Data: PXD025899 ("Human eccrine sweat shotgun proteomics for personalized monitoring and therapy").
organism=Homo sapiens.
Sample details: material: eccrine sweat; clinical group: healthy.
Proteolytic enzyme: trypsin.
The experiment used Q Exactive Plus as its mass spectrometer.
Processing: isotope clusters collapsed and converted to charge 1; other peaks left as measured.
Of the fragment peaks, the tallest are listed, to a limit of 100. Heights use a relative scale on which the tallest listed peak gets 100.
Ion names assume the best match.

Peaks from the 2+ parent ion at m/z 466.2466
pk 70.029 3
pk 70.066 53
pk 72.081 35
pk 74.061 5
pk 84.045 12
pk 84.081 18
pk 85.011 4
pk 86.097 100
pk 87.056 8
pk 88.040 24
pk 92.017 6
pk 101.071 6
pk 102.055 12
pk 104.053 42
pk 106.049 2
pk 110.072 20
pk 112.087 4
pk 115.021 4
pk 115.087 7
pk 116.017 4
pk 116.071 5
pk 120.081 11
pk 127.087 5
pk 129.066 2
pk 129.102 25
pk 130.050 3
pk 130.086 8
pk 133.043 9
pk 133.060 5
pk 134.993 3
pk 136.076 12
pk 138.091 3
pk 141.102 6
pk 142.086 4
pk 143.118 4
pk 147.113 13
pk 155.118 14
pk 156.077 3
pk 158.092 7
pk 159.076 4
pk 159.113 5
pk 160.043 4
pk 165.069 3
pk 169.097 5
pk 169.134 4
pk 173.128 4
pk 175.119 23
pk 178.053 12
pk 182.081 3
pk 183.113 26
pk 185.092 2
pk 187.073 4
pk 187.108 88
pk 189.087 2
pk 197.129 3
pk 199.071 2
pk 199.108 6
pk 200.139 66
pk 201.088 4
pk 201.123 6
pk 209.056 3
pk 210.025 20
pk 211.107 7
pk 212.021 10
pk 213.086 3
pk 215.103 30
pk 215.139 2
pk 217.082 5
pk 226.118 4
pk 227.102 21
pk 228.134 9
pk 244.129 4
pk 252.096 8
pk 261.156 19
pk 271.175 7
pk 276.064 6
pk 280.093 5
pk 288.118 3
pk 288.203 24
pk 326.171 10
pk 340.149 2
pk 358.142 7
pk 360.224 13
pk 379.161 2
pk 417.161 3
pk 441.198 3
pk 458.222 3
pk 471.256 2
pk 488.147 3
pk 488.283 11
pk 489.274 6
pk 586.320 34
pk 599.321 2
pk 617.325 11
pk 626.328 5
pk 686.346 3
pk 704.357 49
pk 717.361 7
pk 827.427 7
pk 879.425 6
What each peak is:
m/z 84.045: immonium E-H2O
m/z 86.097: immonium L/I
m/z 87.056: a1
m/z 102.055: immonium E
m/z 112.087: immonium R-NH3
m/z 158.092: y1-NH3
m/z 175.119: y1
m/z 200.139: a2
m/z 211.107: b2-NH3
m/z 228.134: b2
m/z 271.175: y2-NH3
m/z 288.118: internal SEA
m/z 288.203: y2
m/z 417.161: internal SEAQ(deam)
m/z 471.256: y4-NH3
m/z 488.283: y4
m/z 617.325: y5
m/z 686.346: y6-H2O
m/z 704.357: y6
Sequence: NLSEAQ(deam)LR
Probability: 0.98
Close rivals: none in contention
Elemental formula: C38H66N12O15
Error: +1.7 ppm
Protein: Calmodulin-like protein 5 (CALML5, Q9NZT1)
Order not fixed by the main ion series: N1-L2, A5-Q6